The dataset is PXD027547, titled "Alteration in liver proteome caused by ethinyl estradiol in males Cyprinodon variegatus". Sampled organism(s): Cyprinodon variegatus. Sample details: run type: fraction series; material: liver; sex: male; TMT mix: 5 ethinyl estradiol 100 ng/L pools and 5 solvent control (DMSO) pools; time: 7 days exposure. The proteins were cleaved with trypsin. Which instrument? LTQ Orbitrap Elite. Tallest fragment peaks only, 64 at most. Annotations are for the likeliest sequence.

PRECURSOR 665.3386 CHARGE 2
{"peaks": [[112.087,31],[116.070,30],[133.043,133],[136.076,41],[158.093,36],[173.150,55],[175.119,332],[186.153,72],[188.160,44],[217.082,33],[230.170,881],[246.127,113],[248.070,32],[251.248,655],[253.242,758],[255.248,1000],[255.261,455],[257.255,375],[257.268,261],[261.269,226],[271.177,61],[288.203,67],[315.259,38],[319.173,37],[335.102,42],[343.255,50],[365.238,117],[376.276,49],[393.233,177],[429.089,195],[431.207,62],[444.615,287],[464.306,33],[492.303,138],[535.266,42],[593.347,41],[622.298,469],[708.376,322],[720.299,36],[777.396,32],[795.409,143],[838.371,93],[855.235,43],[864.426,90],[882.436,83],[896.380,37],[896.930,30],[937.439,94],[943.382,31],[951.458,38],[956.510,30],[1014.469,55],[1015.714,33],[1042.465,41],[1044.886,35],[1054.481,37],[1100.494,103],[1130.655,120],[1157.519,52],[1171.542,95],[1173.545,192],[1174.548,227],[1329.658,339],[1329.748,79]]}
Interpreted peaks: 175.12 y1 +R | 288.20 y2 +I | 535.27 y4 +SC(cam) | 622.30 y5 +S | 838.37 y7 +TD | 937.44 y8 +V | 393.23 b1 +(tmt)-Y | 492.30 b2 +V | 593.35 b3 +T | 708.38 b4 +D | 795.41 b5 +S | 882.44 b6 +S | 1042.47 b7 +C(cam) | 158.09 y1-NH3 | 271.18 y2-NH3 | 431.21 y3-NH3 | 720.30 y6-NH3 | 777.40 b5-H2O | 864.43 b6-H2O | 365.24 a1 | 464.31 a2 | 1329.66 parent | 335.10 int SSC(cam) | 112.09 imm. R-NH3 | 133.04 imm. C(cam) | 136.08 imm. Y | 230.17 intact tag
Matches:
* (tmt)-YVTDSSC(cam)IR: 99%
Modifications: a TMT 6/10/11-plex tag on the N-terminus and carbamidomethylation on C7 | Formula: C53[13C]4H93N14[15N]O19S | Calculated mass: 1328.6597 Da | Cleavages seen: 8 of 8 | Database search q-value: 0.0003 | Protein: Renalase, FAD-dependent amine oxidase (A0A3Q2FGM8) | Protein positions: 213-221 | Taxon: Cyprinodon variegatus | Neutral mass: 1328.663 Da